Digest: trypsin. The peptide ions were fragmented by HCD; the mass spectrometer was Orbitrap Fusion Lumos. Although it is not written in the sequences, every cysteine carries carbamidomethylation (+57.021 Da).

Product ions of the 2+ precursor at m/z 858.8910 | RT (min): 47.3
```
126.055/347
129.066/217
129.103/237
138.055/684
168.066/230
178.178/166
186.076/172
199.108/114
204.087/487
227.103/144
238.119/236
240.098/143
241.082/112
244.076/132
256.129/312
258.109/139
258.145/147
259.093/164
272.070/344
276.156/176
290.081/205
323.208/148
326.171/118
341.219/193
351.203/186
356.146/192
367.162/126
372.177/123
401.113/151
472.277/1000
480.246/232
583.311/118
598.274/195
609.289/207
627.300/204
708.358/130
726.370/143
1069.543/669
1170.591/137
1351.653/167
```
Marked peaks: 129.103 y1-H2O | 258.145 y2-H2O | 272.070 b2-H2O | 276.156 y2 | 290.081 b2 | 326.171 internal EPV | 356.146 internal PEE | 372.177 internal EEL | 401.113 b3-H2O | 472.277 y4 | 583.311 y5-H2O | 598.274 internal PEELE | 1069.543 y9 | 1170.591 y10
Peptide matches:
1. ECEQTPEELEPVEK, probable, 90%
Modifications: only the fixed ones
Elemental formula: C71H113N17O30S
Calculated mass: 1715.7560 Da
Precursor error: +6.7 ppm
Explained intensity: 41%
Bonds covered: 5 of 13
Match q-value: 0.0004